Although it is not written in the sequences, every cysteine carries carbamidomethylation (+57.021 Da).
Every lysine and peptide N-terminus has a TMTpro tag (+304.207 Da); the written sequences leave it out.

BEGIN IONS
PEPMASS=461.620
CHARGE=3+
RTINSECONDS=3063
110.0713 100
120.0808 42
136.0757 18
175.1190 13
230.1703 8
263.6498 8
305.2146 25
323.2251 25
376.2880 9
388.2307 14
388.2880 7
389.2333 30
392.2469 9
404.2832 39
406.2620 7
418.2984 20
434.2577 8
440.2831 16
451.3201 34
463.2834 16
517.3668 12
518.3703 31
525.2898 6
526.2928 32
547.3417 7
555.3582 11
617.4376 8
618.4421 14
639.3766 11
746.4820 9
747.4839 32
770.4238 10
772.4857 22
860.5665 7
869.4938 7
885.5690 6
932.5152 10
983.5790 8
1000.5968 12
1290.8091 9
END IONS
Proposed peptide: VIVEIHGVGR
Posterior probability: 99%
Modifications: only the fixed ones; Formula: C56[13C]7H108N16[15N]2O16; Theoretical neutral mass: 1381.8366 Da; Bonds covered: 5 of 9; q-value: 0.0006; Organism: Rattus norvegicus
Ions assigned: 175.1190 [y1], 388.2307 [y4], 525.2898 [y5], 404.2832 [b1], 517.3668 [b2], 376.2880 [a1], 110.0713 [imm H], 305.2146 [intact tag]

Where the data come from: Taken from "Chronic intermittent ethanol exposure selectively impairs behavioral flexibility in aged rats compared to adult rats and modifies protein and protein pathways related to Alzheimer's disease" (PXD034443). Organism(s): Rattus norvegicus. The sample: material: hippocampus; time: aged (70 weeks old at start); tmt mix: ethanol gavage and water gavage rats; fraction: 7. Protease: trypsin. What were the spectra measured on? Q Exactive HF.